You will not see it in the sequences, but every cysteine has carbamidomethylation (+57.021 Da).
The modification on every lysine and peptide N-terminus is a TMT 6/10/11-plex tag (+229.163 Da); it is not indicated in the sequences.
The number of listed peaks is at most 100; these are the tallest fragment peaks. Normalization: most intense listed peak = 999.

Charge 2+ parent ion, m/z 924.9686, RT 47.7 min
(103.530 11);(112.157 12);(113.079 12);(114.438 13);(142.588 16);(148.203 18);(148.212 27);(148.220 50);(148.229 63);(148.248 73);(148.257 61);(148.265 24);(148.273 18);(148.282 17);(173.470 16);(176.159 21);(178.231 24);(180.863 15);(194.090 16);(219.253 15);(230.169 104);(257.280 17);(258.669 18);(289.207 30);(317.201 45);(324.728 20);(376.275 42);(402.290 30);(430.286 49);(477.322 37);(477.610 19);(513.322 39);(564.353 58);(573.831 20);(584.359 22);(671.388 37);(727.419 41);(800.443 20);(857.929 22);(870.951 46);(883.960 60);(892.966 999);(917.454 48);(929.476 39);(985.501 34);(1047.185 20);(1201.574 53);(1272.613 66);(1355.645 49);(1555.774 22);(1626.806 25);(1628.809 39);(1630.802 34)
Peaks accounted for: 376.275: y1, 477.322: y2, 564.353: y3, 727.419: y4, 985.501: y6, 1201.574: y8, 1272.613: y9, 317.201: b1, 430.286: b2, 1355.645: y10-CH4SO, 513.322: b3-CH4SO, 584.359: b4-CH4SO, 671.388: b5-CH4SO, 929.476: b7-CH4SO, 289.207: a1, 402.290: a2, 892.966: p-CH4SO++, 230.169: intact tag
Top candidate: SLM[+15.9949]ASEEEYSTK
ID confidence: confident
Other possibilities: none in contention
Mods: oxidation on M3; Calculated monoisotopic mass: 1847.9228 Da; Precursor error: -0.1 ppm; Explained intensity: 65%; Protein match: Tropomyosin 2 (TPM2, A0ABI7X2V9); Protein positions: 206-217; Measured neutral mass: 1847.923 Da; Order not fixed by the main ion series: S5-E6

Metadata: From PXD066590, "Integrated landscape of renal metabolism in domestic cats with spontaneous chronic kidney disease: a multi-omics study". Organism(s): Felis catus. Recorded for this sample: material: kidney cortex. The peptides result from digestion with trypsin. For these measurements the instrument was Orbitrap Fusion Lumos.